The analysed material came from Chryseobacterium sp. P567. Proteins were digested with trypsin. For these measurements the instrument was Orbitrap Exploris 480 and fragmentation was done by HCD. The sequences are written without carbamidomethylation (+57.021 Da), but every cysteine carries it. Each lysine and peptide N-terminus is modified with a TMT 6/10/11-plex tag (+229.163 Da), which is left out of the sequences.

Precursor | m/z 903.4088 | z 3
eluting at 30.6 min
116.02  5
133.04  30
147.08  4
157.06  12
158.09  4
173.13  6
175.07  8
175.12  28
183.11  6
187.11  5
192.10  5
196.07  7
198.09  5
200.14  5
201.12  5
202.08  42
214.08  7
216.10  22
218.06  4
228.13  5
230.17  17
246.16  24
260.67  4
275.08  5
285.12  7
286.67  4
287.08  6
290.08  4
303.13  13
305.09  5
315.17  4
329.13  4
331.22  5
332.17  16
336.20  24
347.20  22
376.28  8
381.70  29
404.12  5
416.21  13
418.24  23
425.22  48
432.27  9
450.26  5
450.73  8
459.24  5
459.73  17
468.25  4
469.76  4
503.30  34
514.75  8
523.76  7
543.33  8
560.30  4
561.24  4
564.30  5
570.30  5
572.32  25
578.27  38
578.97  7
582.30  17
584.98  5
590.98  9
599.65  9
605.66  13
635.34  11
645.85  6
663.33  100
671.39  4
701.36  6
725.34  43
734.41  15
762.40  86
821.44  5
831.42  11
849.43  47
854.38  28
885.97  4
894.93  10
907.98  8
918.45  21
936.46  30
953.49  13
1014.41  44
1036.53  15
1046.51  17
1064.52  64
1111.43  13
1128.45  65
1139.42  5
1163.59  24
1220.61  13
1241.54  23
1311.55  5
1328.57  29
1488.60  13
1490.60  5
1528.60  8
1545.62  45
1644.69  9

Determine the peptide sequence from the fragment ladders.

The precursor ion at m/z 903.4088 carries charge 3+, so its neutral mass is 2707.205 Da.

y ladder (C-terminus first), start = water + proton (19.018):
y1 175.12: +156.10 = R
y2 246.16: +71.04 = A
y3 347.20: +101.04 = T
y4 418.24: +71.04 = A
y5 578.27: +160.03 = C(+57.02)
y6 725.34: +147.07 = F
y7 854.38: +129.04 = E
y8 1014.41: +160.03 = C(+57.02)
y9 1128.45: +114.04 = N
y10 1241.54: +113.09 = L/I
y11 1328.57: +87.03 = S
y12 1488.60: +160.03 = C(+57.02)
y13 1545.62: +57.02 = G
y14 1644.69: +99.07 = V
MH+ exceeds the last y ion by 1063.52, corresponding to a gap (residues unknown)

Reading the b ions from the N-terminus, with a proton (1.007) as the start:
b1 331.22: +330.21 = T with the terminal +229.16
b2 432.27: +101.05 = T
b3 503.30: +71.03 = A
b4 663.33: +160.03 = C(+57.02)
b5 762.40: +99.07 = V
b6 849.43: +87.03 = S
b7 936.46: +87.03 = S
b8 1064.52: +128.06 = Q
b9 1163.59: +99.07 = V
b10 1220.61: +57.02 = G

The spectrum is assigned to TTACVSSQVGCSLNCEFCATAR, calculated mass 2707.203 Da. The masses do not tell L from I, so that choice is not read from the ladders.

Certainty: confident, 99%
Peak assignments: y1 = 175.12, y2 = 246.16, y3 = 347.20, y4 = 418.24, y5 = 578.27, y6 = 725.34, y7 = 854.38, y8 = 1014.41, y9 = 1128.45, y10 = 1241.54, y11 = 1328.57, y12 = 1488.60, y13 = 1545.62, y14 = 1644.69, b1 = 331.22, b2 = 432.27, b3 = 503.30, b4 = 663.33, b5 = 762.40, b6 = 849.43, b7 = 936.46, b8 = 1064.52, b9 = 1163.59, b10 = 1220.61, y1-NH3 = 158.09, y5-NH3 = 561.24, y9-NH3 = 1111.43, y11-NH3 = 1311.55, y13-NH3 = 1528.60, b6-H2O = 831.42, b7-H2O = 918.45, b8-H2O = 1046.51, a4 = 635.34, a5 = 734.41, a6 = 821.44, a8 = 1036.53, int. SS-CO = 147.08, int. SS-H2O = 157.06, int. SL-CO = 173.13, int. SS = 175.07, int. SL-H2O = 183.11, int. VS = 187.11, int. SQ-H2O = 198.09, int. QV-CO = 200.14, int. SL = 201.12, int. SQ = 216.10, int. GC = 218.06, int. QV = 228.13, int. NC = 275.08, int. SSQ-H2O = 285.12, int. GCS-H2O = 287.08, int. CE = 290.08, int. SSQ = 303.13, int. GCS = 305.09, int. SQV = 315.17, int. NCE = 404.12, imm C(cam) = 133.04, intact tag = 230.17